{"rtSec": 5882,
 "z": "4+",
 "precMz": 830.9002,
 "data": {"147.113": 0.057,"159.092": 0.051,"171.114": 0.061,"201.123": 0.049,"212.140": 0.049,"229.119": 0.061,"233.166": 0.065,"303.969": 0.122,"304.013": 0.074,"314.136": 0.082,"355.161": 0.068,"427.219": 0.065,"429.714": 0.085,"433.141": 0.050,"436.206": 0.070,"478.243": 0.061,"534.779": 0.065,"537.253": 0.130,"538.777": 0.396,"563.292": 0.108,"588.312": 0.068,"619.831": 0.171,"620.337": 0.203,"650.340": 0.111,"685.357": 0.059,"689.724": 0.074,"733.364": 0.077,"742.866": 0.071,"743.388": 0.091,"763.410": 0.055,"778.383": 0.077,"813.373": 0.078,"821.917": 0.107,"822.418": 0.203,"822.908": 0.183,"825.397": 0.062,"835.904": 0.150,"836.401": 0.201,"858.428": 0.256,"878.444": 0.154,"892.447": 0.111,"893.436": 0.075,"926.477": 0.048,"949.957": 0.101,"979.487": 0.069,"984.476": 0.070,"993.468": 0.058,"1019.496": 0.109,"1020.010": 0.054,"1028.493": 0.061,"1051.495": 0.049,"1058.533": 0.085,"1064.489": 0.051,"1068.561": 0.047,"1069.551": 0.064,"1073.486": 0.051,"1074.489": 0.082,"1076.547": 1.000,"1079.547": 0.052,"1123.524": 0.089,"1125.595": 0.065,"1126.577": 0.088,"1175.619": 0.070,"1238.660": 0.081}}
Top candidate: GHHVAQLDPLGIMDADLDSC[Carbamidomethyl]VPTDIITSSDK
Probability correct: 99%
Molecular formula: C140H226N38O51S2
Theoretical neutral mass: 3319.5701 Da
Precursor error: +0.5 ppm
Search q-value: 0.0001
Source protein: 2-oxoglutarate dehydrogenase complex component E1 (ogdha, A0A8M2BJT5)
Position in protein: 141-171
Species: Danio rerio
Order not fixed by the main ion series: G1-L7, S28-D30
Assignments: 1076.547 y10 | 538.777 y10++ | 858.428 b8 | 620.337 b12++ M+1 | 836.401 b16++ M+1 | 619.831 b12++ | 878.444 y8 | 835.904 b16++ | 537.253 y5 | 650.340 y6 | 892.447 b17++ | 563.292 b11++ | 949.957 b18++ | 743.388 b7 | 429.714 b8++ | 1058.533 y10-H2O | 314.136 b3-H2O | 1238.660 b12 | 778.383 b15++ | 742.866 b14++ | 436.206 y4 | 984.476 b19-H2O++ | 1175.619 y11 | 979.487 y9 | 588.312 y11++ | 534.779 b10++ | 427.219 PTDI internal | 1125.595 b11 | 478.243 b9++ | 171.114 VA internal | 229.119 LD internal | 685.357 b13++ | 993.468 b19++ | 147.113 y1 | 763.410 y7 | 1073.486 b20++ | 1064.489 b20-H2O++ | 433.141 MDAD internal | 201.123 LD-CO internal | 1068.561 b10

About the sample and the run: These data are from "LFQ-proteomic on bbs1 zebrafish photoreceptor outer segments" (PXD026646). The sample was prepared from Danio rerio. Experimental condition: material: photoreceptor outer segments (retina); genotype: bbs1 knockout; time: adult, 5 months; extract: sucrose gradient enriched outer segments. Digestion: trypsin. Setup: Q Exactive HF, HCD.